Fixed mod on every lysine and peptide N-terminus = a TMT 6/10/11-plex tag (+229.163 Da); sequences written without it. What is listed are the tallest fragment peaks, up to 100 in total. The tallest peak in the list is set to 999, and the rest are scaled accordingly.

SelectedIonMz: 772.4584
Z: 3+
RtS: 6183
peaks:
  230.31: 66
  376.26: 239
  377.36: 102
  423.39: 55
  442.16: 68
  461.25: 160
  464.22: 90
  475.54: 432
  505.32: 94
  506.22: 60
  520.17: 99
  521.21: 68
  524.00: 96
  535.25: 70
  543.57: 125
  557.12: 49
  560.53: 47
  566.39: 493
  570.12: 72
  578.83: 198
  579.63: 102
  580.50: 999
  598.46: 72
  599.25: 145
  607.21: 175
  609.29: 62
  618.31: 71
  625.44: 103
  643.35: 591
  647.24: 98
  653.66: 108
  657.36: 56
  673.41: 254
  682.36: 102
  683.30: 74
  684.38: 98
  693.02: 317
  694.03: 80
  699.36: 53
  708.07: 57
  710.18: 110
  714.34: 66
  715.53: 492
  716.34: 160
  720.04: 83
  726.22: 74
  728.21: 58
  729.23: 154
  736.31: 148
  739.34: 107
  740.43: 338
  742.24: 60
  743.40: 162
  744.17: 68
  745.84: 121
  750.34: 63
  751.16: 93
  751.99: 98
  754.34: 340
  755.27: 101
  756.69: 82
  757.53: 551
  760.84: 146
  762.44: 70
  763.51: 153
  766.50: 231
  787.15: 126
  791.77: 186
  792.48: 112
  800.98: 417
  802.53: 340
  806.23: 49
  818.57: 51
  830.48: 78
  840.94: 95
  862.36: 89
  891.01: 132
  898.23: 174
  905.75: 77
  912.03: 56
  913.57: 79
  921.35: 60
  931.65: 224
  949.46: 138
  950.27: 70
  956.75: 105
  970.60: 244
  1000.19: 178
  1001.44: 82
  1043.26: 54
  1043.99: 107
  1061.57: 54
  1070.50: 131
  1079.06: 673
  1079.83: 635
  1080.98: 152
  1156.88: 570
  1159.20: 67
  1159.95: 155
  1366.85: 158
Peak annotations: 376.26: y1, 505.32: y2, 715.53: y4, 802.53: y5, 931.65: y6, 1156.88: y8, 578.83: y8^2+, 1366.85: y10, 891.01: y12^2+, 1000.19: y14^2+, 464.22: b2, 535.25: b3, 949.46: b5, 475.54: b5^2+, 524.00: b6^2+, 1159.95: b7, 580.50: b7^2+, 693.02: b9^2+, 757.53: b10^2+, 800.98: b11^2+, 970.60: b14^2+, 913.57: y6-H2O, 716.34: y4 13C, 950.27: b5 13C
First choice: SFAGKPLPQESPIEK
Estimated confidence: 0.99
Monoisotopic mass: 2314.3505 Da
Explained intensity: 39%
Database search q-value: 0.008
Organism: Mus musculus
Measured neutral mass: 2314.353 Da
Termini: one end was not made by the enzyme

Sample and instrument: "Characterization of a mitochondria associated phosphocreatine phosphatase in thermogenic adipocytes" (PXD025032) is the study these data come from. The sample originates from Mus musculus. The digestion used trypsin. Setup: Orbitrap Fusion Lumos, CID. Fragment masses are of low resolution, good to about 0.5 m/z.